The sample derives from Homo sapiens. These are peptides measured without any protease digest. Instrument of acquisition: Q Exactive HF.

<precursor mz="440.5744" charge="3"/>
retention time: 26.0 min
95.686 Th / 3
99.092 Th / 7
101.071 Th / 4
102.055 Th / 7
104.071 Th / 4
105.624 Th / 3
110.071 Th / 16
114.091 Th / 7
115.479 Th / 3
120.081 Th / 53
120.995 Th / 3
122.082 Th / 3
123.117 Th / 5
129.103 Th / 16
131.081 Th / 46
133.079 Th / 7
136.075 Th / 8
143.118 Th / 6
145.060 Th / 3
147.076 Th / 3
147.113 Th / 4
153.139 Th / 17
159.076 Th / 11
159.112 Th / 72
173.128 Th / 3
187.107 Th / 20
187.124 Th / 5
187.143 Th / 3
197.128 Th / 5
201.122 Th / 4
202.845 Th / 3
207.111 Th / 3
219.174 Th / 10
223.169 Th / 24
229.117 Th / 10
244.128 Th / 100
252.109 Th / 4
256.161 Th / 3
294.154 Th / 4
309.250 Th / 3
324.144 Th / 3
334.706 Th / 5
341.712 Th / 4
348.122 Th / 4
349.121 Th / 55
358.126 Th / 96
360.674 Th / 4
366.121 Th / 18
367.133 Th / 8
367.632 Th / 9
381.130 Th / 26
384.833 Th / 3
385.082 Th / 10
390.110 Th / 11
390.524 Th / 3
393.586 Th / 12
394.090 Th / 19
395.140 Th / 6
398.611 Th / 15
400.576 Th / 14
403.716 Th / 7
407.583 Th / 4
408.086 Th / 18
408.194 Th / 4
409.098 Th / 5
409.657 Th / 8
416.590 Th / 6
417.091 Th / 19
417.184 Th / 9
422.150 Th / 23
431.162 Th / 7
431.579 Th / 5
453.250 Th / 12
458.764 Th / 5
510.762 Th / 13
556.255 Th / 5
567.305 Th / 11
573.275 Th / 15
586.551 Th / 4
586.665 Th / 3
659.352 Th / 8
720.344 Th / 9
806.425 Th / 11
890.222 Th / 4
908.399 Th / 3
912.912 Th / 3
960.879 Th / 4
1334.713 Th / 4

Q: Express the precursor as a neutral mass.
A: The value is 1318.701 Da, the product of (m/z − 1.00728) and 3.

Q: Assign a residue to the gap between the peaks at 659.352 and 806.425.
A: Gap: 147.073 | Match: phenylalanine (F) | Residue mass: 147.068

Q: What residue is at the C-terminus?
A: Residue: lysine (K).

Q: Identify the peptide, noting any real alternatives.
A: SVIDVFNQRNK (confidence 99%)

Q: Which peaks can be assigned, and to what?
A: 147.11 is y1, 131.08 is y2²⁺, 659.35 is y5, 806.43 is y6, 403.72 is y6²⁺, 453.25 is y7²⁺, 510.76 is y8²⁺, 567.31 is y9²⁺, 187.11 is b2, 129.10 is y1-H2O, 244.13 is y2-NH3, 159.11 is a2, 101.07 is Q immonium, 120.08 is F immonium

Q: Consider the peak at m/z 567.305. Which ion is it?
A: Identity of m/z 567.305: y9²⁺ - the last 9 residues (IDVFNQRNK), charge 2+.

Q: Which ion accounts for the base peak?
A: The peak at m/z 244.128 is assigned to y2-NH3, which represents the last 2 residues (NK), charge 1+ after loss of ammonia.

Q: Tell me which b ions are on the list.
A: b2.

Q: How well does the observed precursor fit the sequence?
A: The error is +1.5 ppm relative to the theoretical m/z of 440.5737.